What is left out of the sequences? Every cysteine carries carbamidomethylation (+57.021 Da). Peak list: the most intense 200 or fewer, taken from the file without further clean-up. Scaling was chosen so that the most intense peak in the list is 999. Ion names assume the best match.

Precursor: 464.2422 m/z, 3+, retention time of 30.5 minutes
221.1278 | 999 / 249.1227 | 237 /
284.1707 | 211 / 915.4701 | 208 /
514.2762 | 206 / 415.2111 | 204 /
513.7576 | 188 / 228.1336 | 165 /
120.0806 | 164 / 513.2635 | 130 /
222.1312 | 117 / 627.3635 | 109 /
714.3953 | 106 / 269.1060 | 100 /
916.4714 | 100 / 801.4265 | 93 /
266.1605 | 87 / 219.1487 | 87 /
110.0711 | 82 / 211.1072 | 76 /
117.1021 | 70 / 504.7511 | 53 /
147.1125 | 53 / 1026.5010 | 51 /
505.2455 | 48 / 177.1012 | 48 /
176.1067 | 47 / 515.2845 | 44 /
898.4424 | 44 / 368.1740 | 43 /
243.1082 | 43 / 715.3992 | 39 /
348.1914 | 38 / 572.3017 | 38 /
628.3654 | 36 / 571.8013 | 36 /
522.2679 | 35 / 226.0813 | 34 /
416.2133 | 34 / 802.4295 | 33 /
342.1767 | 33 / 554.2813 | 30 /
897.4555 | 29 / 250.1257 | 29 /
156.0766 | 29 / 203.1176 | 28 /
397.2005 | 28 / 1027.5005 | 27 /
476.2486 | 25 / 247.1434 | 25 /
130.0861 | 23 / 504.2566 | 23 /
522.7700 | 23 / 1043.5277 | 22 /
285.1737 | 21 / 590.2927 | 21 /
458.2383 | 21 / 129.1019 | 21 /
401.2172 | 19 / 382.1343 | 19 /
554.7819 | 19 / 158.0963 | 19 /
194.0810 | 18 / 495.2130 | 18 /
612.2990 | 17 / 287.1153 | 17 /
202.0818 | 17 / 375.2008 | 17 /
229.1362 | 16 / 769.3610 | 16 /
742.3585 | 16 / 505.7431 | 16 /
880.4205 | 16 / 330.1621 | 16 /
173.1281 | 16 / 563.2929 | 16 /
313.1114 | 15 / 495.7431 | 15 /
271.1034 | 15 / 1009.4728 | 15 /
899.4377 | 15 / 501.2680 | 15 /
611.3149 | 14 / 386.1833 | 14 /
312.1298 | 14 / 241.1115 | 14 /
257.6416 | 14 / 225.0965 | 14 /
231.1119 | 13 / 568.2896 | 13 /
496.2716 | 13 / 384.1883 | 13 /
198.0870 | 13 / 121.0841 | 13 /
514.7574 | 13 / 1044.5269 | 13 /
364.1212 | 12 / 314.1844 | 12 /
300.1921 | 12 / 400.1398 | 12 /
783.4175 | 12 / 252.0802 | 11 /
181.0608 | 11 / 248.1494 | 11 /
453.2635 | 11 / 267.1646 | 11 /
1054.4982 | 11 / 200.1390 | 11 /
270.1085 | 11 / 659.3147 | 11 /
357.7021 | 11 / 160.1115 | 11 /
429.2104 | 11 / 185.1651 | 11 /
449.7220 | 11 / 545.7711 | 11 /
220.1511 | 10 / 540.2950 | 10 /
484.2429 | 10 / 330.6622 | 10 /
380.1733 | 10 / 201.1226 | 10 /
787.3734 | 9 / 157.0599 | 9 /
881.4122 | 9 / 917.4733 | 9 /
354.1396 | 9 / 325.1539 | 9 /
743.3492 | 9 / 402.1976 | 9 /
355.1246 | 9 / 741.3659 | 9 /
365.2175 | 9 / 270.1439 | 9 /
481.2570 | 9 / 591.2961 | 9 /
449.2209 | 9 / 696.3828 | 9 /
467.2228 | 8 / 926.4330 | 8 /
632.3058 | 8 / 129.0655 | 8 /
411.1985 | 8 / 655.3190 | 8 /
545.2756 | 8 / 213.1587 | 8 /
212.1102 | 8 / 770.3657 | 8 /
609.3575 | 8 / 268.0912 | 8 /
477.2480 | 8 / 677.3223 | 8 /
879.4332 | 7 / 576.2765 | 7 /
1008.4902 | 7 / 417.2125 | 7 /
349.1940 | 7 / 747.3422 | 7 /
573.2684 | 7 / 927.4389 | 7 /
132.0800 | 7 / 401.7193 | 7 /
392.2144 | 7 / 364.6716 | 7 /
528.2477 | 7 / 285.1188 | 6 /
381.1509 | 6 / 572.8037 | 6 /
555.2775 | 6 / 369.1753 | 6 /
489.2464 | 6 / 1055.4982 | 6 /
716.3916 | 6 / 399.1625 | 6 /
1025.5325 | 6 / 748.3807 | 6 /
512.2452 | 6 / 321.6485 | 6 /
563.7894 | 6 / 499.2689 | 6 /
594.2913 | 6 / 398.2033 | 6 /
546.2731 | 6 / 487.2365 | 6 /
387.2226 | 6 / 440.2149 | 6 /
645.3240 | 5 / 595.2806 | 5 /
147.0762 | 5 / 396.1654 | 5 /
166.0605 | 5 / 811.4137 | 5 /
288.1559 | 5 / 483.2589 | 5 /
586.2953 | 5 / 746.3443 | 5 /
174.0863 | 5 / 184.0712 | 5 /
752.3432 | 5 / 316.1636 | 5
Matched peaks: 147.1125 = y1 +K; 284.1707 = y2 +H; 415.2111 = y3 +M; 514.2762 = y4 +V; 257.6416 = y4^2; 627.3635 = y5 +L; 314.1844 = y5^2; 714.3953 = y6 +S; 357.7021 = y6^2; 801.4265 = y7 +S; 401.2172 = y7^2; 915.4701 = y8 +N; 458.2383 = y8^2; 1043.5277 = y9 +Q; 522.2679 = y9^2; 571.8013 = y10^2 +V; 249.1227 = b2 +TF; 348.1914 = b3 +V; 476.2486 = b4 +Q; 590.2927 = b5 +N; 677.3223 = b6 +S; 129.1019 = y1-H2O; 130.0861 = y1-NH3; 266.1605 = y2-H2O; 397.2005 = y3-H2O; 496.2716 = y4-H2O; 696.3828 = y6-H2O; 783.4175 = y7-H2O; 392.2144 = y7-H2O^2; 897.4555 = y8-H2O; 898.4424 = y8-NH3; 449.7220 = y8-NH3^2; 1026.5010 = y9-NH3; 513.2635 = y9-H2O^2; 513.7576 = y9-NH3^2; 563.2929 = y10-NH3^2; 231.1119 = b2-H2O; 573.2684 = b5-NH3; 659.3147 = b6-H2O; 746.3443 = b7-H2O; 221.1278 = a2; 173.1281 = internal-SL-CO; 174.0863 = internal-NS-CO; 184.0712 = internal-NS-H2O; 185.1651 = internal-LV-CO; 200.1390 = internal-VQ-CO; 201.1226 = internal-SL; 202.0818 = internal-NS; 213.1587 = internal-LV; 219.1487 = internal-FV-CO; 228.1336 = internal-VQ; 241.1115 = internal-MH-CO; 243.1082 = internal-QN; 247.1434 = internal-FV; 269.1060 = internal-MH; 270.1439 = internal-SSL-H2O; 288.1559 = internal-SSL; 300.1921 = internal-SLV; 342.1767 = internal-VQN; 368.1740 = internal-VMH; 375.2008 = internal-FVQ; 387.2226 = internal-SSLV; 402.1976 = internal-NSSL; 429.2104 = internal-VQNS; 481.2570 = internal-LVMH; 489.2464 = internal-FVQN; 110.0711 = immonium H; 120.0806 = immonium F; 121.0841 = immonium F isotope; 220.1511 = internal-FV-CO isotope; 222.1312 = a2 isotope; 229.1362 = internal-VQ isotope; 250.1257 = b2 isotope; 267.1646 = y2-H2O isotope; 270.1085 = internal-MH isotope; 285.1737 = y2 isotope; 349.1940 = b3 isotope; 369.1753 = internal-VMH isotope; 398.2033 = y3-H2O isotope; 401.7193 = y7^2 isotope; 416.2133 = y3 isotope; 417.2125 = y3 2nd isotope; 477.2480 = b4 isotope; 515.2845 = y4 isotope; 522.7700 = y9^2 isotope; 563.7894 = y10-NH3^2 isotope; 572.3017 = y10^2 isotope; 572.8037 = y10^2 2nd isotope; 591.2961 = b5 isotope; 628.3654 = y5 isotope; 715.3992 = y6 isotope; 802.4295 = y7 isotope; 899.4377 = y8-NH3 isotope; 916.4714 = y8 isotope; 917.4733 = y8 2nd isotope; 1027.5005 = y9-NH3 isotope; 1044.5269 = y9 isotope
Candidate peptides: {"TFVQNSSLVMHK": 0.99}
Modifications: none | Elemental formula: C61H99N17O18S | Intensity explained: 78% | Bonds covered: 10 of 11 | Neutral mass: 1389.705 Da | Order not fixed by the main ion series: T1-F2

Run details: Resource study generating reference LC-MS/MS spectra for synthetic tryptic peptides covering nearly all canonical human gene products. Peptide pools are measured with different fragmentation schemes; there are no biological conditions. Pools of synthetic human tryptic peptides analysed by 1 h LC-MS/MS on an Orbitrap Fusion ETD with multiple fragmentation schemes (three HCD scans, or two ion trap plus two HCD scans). Sample conditions: run type: standard. For these spectra the fragmentation method was HCD. The sample consists of synthetic peptides.